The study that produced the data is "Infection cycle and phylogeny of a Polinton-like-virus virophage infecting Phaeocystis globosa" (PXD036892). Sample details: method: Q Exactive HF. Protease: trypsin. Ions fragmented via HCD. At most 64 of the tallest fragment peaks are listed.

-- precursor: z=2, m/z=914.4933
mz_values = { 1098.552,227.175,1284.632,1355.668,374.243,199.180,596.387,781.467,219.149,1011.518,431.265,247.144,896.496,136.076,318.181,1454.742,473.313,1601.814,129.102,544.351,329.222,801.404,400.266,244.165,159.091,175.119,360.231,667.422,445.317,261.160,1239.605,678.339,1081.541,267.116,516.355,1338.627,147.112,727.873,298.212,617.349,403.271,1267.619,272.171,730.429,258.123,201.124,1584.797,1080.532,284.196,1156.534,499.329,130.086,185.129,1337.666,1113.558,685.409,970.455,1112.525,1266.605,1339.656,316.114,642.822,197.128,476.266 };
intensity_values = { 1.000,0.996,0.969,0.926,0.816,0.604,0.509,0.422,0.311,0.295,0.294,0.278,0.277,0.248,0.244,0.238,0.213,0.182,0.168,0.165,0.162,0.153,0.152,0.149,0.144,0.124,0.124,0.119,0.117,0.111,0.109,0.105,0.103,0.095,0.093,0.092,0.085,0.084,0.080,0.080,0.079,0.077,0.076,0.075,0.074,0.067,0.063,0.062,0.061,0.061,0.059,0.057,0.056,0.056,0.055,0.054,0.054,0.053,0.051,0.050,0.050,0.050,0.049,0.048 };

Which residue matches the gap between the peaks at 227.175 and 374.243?
For a gap of 147.068, the match is phenylalanine (F), with residue mass 147.068.

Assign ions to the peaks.
mz,ion
129.102,y1-H2O
130.086,y1-NH3
147.112,y1
159.091,imm W
197.128,internal PV
199.180,a2
219.149,internal FV-CO
227.175,b2
244.165,y2
247.144,internal FV
258.123,internal AW
261.160,internal IF
318.181,internal FVA
374.243,b3
400.266,y3
431.265,internal IFVA
445.317,a4
473.313,b4
499.329,y4
516.355,a5
544.351,b5
596.387,y5
642.822,y11^2
667.422,y6
678.339,y12^2
727.873,y13^2
730.429,b6
781.467,y7
801.404,y14^2
896.496,y8
1011.518,y9
1080.532,y10-H2O
1098.552,y10
1284.632,y11
1337.666,y12-H2O
1355.668,y12
1454.742,y13
1601.814,y14

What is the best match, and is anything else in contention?
LIFVAWSDDNAPVRPK
How sure: near certain, 99%

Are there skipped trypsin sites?
No missed cleavages.

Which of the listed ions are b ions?
b2, b3, b4, b5 and b6.

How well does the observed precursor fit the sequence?
The m/z calculates to 914.4912, so the error is +2.3 ppm.

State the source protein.
ADF-H domain-containing protein (PANT1444_LOCUS8595, A0A7S0HFZ0, Phaeocystis antarctica), residues 82 to 97.